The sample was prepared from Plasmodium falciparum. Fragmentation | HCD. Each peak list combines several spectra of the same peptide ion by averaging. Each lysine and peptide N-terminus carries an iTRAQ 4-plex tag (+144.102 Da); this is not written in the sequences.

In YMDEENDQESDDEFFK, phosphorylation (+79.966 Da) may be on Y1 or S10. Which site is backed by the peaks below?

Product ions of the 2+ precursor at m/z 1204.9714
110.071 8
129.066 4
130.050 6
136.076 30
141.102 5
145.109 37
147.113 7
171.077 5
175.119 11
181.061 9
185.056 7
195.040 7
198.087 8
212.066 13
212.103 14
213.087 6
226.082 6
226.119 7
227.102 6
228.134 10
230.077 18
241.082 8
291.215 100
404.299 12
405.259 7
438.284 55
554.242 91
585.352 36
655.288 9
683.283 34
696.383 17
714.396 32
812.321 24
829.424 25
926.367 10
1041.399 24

S10, not Y1, is consistent with b3 at 554.242, b4 at 683.283 and b7 at 1041.399. Modified at S10: YMDEENDQES[+79.9663]DDEFFK.

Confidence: 99%
Interpreted peaks: [(136.076, "imm(Y)"), (145.109, "cleaved tag"), (230.077, "internal-ND"), (291.215, "y1"), (438.284, "y2"), (554.242, "b3"), (585.352, "y3"), (655.288, "a4"), (683.283, "b4"), (696.383, "y4-H2O"), (714.396, "y4"), (812.321, "b5"), (829.424, "y5"), (926.367, "b6"), (1041.399, "b7")]